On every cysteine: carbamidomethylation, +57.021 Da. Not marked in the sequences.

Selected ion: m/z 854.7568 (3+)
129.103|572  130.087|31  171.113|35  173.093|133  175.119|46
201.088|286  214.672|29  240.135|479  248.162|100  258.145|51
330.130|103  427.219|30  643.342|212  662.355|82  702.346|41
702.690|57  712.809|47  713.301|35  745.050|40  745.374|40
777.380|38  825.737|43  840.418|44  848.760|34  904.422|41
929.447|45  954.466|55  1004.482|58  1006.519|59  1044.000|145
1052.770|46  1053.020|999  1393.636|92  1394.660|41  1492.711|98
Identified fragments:
ion	m/z
y1-H2O	129.10
y1-NH3	130.09
a2	173.09
b2	201.09
internal EK-H2O	240.14
y2	248.16
internal EK	258.15
b3	330.13
internal PTVE	427.22
y5	662.36
y19+++	745.05
y6	777.38
precursor-H2O+++	848.76
y15++	904.42
y17++	1004.48
y8	1006.52
y18-H2O++	1044.00
y18++	1053.02
y11	1393.64
y12	1492.71
Best hit: AEEKPTVESVVEEETKDREETK
Reliability: 0.99
Not ruled out: none close
PTMs: none | Formula: C106H176N28O45 | Bond coverage: 11 of 21 | Neutral mass: 2561.249 Da | Residues the ladder does not order: A1-E2, T6-V7, E8-V10, T15-K16, R18-E20, T21-K22

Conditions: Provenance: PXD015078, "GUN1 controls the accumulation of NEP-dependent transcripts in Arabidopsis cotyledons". This sample is of Arabidopsis thaliana origin. Sample conditions: strain: Col-0; genotype: wild type; material: seedlings (cotyledons); treatment: none (no lincomycin); time: 6 days after sowing; extract: soluble protein fraction. The peptides come from proteins digested with trypsin. Which instrument? Q Exactive.